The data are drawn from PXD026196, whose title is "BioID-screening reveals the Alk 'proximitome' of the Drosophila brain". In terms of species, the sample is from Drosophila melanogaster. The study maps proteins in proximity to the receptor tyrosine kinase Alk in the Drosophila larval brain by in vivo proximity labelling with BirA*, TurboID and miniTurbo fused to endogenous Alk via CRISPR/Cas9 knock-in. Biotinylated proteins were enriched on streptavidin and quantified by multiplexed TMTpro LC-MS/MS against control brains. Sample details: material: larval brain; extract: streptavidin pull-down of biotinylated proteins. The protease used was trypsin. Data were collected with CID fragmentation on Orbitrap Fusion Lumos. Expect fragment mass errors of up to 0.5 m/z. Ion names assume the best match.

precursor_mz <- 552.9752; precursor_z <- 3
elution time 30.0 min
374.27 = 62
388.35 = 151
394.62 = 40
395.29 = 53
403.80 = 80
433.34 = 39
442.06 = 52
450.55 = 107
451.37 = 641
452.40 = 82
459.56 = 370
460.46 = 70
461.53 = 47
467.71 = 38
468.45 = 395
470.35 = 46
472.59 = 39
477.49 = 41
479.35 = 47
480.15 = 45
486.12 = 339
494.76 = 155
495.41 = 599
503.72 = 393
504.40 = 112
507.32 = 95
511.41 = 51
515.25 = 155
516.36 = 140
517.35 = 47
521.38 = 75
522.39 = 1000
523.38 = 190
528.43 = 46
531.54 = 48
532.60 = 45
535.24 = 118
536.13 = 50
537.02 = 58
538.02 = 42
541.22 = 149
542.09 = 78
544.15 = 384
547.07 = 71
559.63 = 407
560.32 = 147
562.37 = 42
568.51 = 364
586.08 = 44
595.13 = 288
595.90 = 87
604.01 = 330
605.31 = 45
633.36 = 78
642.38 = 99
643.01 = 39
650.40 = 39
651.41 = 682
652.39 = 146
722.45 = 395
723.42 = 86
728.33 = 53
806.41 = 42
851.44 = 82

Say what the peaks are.
451.37 is y1 | 522.39 is y2 | 651.41 is y3 | 722.45 is y4 | 851.44 is y5 | 642.38 is y6++ | 486.12 is y8+++ | 515.25 is y9+++ | 374.27 is b4 | 806.41 is b5 | 403.80 is b5++ | 468.45 is b6++ | 503.72 is b7++ | 568.51 is b8++ | 604.01 is b9++ | 494.76 is b7-H2O++ | 452.40 is y1 isotope | 523.38 is y2 isotope | 652.39 is y3 isotope | 723.42 is y4 isotope

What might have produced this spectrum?
NSGDK[TMTpro]EAEAK[TMTpro] - 99%

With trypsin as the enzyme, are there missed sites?
The missed-cleavage count is 1, with no cut after K5.

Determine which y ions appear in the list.
y1, y2, y3, y4, y5, y6, y8 and y9.

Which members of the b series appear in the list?
b4, b5, b6, b7, b8 and b9.